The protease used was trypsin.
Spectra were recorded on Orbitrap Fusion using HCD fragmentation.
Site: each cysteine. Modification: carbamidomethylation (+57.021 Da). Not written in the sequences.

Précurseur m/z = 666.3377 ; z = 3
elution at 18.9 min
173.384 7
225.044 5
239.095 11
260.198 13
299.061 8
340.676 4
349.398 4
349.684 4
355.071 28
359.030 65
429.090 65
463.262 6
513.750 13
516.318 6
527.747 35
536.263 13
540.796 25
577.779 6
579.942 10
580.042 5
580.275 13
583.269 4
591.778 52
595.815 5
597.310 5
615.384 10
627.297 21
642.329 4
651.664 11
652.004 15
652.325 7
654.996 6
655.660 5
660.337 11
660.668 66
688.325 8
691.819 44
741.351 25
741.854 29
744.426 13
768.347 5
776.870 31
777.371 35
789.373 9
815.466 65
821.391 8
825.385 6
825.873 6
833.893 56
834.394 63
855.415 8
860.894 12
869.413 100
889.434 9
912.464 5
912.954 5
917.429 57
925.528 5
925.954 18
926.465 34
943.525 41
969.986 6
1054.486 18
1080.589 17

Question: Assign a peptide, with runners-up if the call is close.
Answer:
1) RVTGNCTQHQAEVANAIK	99%

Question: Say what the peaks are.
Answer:
| m/z | ion |
|---|---|
| 869.413 | b16++ |
| 660.668 | parent-NH3+++ |
| 815.466 | y8 |
| 834.394 | b15++ iso1 |
| 917.429 | b8 |
| 833.893 | b15++ |
| 591.778 | b10++ |
| 691.819 | b12++ |
| 943.525 | y9 |
| 527.747 | b9++ |
| 777.371 | b14++ iso1 |
| 776.870 | b14++ |
| 741.854 | b13++ iso1 |
| 540.796 | y10++ |
| 741.351 | b13++ |
| 627.297 | b11++ |
| 1054.486 | b9 |
| 925.954 | b17++ |
| 1080.589 | y10 |
| 260.198 | y2 |
| 744.426 | y7 |
| 860.894 | b16-NH3++ |
| 660.337 | parent-H2O+++ |
| 615.384 | y6 |
| 789.373 | b7 |
| 889.434 | a8 |
| 688.325 | b6 |
| 516.318 | y5 |
| 825.385 | b15-NH3++ |
| 463.262 | y9-H2O++ |
| 595.815 | y11-H2O++ |
| 583.269 | b10-NH3++ |

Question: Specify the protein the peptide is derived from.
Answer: Small ribosomal subunit protein bS18 (rpsR, A0A0D8FV83), residues 59 to 76.

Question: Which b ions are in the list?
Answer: b6, b7, b8, b9, b10, b11, b12, b13, b14, b15, b16 and b17.